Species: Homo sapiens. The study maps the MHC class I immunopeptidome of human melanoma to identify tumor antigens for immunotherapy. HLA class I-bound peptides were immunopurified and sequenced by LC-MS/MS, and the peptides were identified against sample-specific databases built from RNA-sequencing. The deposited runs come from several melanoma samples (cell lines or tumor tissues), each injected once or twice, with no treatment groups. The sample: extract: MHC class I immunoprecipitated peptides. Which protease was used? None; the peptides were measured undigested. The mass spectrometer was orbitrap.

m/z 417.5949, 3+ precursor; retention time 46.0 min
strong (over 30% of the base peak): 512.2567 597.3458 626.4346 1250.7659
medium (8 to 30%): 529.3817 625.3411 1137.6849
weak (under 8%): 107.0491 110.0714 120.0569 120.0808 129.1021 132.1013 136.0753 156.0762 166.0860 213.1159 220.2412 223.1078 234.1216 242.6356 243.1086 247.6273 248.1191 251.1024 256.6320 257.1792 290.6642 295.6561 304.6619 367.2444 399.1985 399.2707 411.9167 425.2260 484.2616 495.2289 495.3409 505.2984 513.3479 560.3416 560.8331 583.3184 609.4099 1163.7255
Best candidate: SPRGNLPLRKL, confident
PTMs: none
Elemental formula: C55H99N19O14
Mass error: +0.8 ppm
Explained intensity: 80%
Bonds covered: 5 of 10
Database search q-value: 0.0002
Protein match: Inositol-trisphosphate 3-kinase B (ITPKB, P27987)
Residues: 588-598
Organism: Homo sapiens
What each peak is: y1 (132.1013), y4 (529.3817), y5 (626.4346), y10 (1163.7255), b5 (512.2567), b5^2 (256.6320), b6 (625.3411), b10^2 (560.3416), y3-17 (399.2707), y5-17 (609.4099), b5-17 (495.2289), b5-18^2 (247.6273), b5-17^2 (248.1191), b6-17^2 (304.6619), a5 (484.2616), a6 (597.3458), precursor-17^3 (411.9167), precursor (1250.7659), int. PLR (367.2444), int. PRGN (425.2260), int. PLRK (495.3409)